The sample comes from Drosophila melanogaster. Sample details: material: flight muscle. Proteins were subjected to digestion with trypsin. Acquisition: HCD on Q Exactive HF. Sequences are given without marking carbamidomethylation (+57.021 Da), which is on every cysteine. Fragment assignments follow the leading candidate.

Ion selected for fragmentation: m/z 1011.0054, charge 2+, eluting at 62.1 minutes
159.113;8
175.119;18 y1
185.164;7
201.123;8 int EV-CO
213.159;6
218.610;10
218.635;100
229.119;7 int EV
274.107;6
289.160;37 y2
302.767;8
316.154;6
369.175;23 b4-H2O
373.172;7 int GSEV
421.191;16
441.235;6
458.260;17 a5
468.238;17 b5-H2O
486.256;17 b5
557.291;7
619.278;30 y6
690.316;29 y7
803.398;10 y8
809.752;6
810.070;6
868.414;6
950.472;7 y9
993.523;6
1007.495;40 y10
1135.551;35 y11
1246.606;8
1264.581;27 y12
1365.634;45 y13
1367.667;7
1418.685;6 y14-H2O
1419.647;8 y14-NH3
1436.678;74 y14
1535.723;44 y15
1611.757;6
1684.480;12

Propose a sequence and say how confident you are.
LGSEVVATEQGFIAGGTDNR
Reliability: 0.99
Could also be: n/a

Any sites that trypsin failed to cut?
Zero.

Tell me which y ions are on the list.
y1, y2, y6, y7, y8, y9, y10, y11, y12, y13, y14 and y15.